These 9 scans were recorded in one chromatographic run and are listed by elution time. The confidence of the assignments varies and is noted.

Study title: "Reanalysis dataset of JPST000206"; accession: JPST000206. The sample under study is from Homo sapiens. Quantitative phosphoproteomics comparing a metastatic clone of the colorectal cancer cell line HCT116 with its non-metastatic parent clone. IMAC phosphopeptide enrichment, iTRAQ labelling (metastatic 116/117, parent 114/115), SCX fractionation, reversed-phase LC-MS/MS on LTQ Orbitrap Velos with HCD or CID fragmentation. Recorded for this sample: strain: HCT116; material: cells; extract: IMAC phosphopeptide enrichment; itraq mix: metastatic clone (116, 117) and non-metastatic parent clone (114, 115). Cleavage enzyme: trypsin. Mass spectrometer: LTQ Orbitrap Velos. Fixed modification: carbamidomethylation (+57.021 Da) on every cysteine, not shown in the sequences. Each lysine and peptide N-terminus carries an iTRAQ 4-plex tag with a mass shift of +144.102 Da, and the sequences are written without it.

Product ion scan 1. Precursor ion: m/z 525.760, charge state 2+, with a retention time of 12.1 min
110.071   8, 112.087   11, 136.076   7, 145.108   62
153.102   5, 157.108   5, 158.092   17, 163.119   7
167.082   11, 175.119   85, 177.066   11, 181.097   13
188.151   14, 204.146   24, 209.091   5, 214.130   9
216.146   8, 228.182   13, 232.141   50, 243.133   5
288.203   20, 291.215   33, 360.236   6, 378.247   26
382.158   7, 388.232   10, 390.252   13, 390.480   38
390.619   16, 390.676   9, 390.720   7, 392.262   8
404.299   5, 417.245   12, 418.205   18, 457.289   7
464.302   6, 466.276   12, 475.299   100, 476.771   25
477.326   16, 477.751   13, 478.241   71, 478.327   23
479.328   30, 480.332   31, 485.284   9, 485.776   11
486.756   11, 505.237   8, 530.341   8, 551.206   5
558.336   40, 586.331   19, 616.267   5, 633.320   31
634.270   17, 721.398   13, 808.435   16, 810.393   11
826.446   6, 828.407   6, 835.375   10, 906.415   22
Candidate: ASDSELER [uncertain]
Ions assigned:
112.087 → imm(R-17)
145.108 → cleaved tag
157.108 → y(1)-18
158.092 → y(1)-17
175.119 → y(1)
188.151 → a(1)
216.146 → b(1)
417.245 → y(3)
418.205 → b(3)
505.237 → b(4)
616.267 → b(5)-18
633.320 → y(5)
835.375 → y(7)

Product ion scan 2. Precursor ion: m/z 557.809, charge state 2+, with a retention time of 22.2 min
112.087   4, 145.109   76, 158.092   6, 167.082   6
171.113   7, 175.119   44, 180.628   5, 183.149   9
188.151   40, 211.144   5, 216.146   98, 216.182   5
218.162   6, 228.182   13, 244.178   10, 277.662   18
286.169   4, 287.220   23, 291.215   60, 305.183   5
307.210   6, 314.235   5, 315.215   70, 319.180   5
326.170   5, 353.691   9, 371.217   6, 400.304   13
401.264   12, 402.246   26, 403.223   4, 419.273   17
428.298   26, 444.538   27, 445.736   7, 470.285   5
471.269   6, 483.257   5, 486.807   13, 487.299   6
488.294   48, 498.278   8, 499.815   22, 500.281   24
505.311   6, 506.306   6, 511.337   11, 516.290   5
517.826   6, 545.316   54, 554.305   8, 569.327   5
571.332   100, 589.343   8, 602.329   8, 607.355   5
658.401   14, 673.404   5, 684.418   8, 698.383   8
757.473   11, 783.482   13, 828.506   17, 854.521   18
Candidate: AVLT(ph)SQK [uncertain]; or AVLTS(ph)QK [outside chance]
Ions assigned (top candidate):
145.109 → cleaved tag
188.151 → a(1)
216.146 → b(1)
287.220 → a(2)
291.215 → y(1)
315.215 → b(2)
400.304 → a(3)
401.264 → y(2)-18
402.246 → y(2)-17
419.273 → y(2)
428.298 → b(3)
488.294 → y(3)-18
506.306 → y(3)
511.337 → b(4)-98
589.343 → y(4)-98

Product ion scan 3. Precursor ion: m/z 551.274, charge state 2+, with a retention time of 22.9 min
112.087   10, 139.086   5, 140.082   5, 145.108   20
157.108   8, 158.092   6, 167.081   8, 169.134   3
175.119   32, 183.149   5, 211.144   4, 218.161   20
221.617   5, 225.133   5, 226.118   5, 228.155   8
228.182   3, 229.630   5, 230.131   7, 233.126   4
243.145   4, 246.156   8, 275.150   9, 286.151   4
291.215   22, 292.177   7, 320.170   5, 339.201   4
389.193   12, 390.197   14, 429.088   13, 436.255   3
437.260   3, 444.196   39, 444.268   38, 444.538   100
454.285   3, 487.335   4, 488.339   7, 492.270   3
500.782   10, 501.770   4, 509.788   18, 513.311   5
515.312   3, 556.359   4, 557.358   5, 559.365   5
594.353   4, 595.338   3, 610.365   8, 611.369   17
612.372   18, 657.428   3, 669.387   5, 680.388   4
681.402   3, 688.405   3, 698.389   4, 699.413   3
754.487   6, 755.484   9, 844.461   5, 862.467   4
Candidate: unassigned

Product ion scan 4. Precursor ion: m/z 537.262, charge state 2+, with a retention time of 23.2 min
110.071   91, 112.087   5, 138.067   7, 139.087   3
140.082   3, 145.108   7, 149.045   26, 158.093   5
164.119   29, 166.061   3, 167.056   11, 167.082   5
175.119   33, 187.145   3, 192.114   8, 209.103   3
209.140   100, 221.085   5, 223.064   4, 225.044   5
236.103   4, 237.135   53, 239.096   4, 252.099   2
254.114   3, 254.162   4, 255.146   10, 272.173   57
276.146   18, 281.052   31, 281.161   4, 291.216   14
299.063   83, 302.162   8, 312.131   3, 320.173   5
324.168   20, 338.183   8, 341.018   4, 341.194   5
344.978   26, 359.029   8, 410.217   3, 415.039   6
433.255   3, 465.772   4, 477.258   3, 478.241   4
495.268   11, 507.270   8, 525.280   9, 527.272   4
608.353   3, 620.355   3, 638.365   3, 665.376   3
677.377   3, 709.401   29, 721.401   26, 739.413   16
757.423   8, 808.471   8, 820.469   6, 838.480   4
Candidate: unassigned

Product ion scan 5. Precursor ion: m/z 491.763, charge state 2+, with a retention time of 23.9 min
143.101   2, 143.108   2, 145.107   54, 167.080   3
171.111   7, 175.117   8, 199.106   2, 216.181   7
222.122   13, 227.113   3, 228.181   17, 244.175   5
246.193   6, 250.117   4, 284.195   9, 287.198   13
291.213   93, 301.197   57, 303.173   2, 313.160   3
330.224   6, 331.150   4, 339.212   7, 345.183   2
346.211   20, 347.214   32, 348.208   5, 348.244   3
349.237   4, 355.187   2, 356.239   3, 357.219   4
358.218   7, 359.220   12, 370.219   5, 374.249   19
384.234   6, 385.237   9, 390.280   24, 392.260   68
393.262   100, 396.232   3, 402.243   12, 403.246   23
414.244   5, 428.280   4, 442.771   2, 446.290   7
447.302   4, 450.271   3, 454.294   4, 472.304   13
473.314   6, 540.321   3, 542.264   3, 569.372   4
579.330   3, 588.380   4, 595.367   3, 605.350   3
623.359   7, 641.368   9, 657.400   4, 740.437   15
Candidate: no peptide assigned

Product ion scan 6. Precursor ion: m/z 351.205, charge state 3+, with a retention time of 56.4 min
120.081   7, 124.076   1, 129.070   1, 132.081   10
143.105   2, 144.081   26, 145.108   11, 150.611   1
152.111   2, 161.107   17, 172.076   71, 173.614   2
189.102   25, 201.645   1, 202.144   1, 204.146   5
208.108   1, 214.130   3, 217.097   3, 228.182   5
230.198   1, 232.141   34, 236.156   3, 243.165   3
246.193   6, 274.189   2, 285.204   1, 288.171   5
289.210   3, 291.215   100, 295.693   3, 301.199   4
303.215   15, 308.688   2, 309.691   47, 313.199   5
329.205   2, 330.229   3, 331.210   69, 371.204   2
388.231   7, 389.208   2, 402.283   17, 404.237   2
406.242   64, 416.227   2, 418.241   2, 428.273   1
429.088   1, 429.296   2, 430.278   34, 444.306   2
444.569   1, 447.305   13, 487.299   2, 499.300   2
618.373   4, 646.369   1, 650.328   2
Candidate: GLSPFDK [outside chance]
Ions assigned:
120.081 → imm(F)
145.108 → cleaved tag
274.189 → y(1)-17
291.215 → y(1)
388.231 → y(2)-18
389.208 → y(2)-17
406.242 → y(2)
499.300 → b(4)
618.373 → a(5)
646.369 → b(5)

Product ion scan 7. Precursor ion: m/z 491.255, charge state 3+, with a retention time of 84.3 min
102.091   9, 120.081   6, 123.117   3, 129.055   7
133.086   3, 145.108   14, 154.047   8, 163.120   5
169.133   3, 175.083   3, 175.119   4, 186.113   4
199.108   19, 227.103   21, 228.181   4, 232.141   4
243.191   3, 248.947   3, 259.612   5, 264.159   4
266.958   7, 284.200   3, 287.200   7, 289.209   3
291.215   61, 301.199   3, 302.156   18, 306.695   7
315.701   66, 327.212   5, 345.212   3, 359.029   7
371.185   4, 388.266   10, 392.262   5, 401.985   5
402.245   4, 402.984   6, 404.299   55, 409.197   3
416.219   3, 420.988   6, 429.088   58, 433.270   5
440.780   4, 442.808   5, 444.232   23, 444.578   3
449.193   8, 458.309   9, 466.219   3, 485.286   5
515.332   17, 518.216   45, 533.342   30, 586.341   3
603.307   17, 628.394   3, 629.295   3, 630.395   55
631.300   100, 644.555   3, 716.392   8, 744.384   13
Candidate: SCGS(ph)LLPELK [probable]
Modifications: phosphorylation on S4
Chemical formula: C55[13C]6H107N14[15N]2O21PS
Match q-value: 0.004
Ions assigned:
145.108 → cleaved tag
199.108 → int PE-28
227.103 → int PE
232.141 → b(1)
291.215 → y(1)
306.695 → y(4)-18^2+
315.701 → y(4)^2+
404.299 → y(2)
449.193 → b(3)
515.332 → y(3)-18
518.216 → b(4)-98
533.342 → y(3)
630.395 → y(4)
631.300 → b(5)-98
744.384 → b(6)-98

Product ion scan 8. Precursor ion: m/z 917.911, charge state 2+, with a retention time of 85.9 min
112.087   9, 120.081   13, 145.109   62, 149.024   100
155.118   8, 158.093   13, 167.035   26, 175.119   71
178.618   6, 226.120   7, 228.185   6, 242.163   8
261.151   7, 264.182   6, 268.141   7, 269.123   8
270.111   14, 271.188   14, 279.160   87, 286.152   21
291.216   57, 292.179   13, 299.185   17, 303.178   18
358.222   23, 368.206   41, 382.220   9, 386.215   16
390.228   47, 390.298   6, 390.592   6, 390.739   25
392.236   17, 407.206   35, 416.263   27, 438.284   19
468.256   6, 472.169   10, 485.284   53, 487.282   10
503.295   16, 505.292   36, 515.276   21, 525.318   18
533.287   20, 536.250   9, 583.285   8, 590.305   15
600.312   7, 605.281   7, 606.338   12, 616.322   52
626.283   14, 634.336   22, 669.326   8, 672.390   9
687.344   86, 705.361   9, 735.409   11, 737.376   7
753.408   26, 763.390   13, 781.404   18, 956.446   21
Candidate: PGSFTFPGDS(ph)DSLQR [probable]
Modifications: phosphorylation on S10
Chemical formula: C74[13C]3H116N20[15N]O29P
Ions assigned:
112.087 → imm(R-17)
120.081 → imm(F)
145.109 → cleaved tag
158.093 → y(1)-17
175.119 → y(1)
242.163 → b(1)
270.111 → int PGD
271.188 → a(2)
286.152 → y(2)-17
299.185 → b(2)
303.178 → y(2)
358.222 → a(3)
368.206 → b(3)-18
386.215 → b(3)
416.263 → y(3)
485.284 → y(4)-18
503.295 → y(4)
505.292 → a(4)
515.276 → b(4)-18
533.287 → b(4)
600.312 → y(5)-18
606.338 → a(5)
616.322 → b(5)-18
634.336 → b(5)
687.344 → y(6)-98
753.408 → a(6)
763.390 → b(6)-18
781.404 → b(6)
956.446 → y(9)-98

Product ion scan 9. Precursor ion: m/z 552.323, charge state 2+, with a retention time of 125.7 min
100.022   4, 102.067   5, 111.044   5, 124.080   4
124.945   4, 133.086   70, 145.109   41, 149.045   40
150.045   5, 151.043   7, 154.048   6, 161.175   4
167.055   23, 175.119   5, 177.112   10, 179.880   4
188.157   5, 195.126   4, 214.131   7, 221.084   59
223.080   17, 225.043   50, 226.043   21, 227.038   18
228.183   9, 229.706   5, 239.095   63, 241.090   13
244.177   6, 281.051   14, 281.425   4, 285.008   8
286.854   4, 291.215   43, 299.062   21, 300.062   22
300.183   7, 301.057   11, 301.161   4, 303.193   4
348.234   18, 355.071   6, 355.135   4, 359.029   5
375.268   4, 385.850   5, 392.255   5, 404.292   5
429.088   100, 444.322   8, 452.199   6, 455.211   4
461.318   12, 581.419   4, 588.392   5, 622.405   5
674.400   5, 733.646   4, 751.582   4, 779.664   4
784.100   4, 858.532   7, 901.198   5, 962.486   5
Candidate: not identified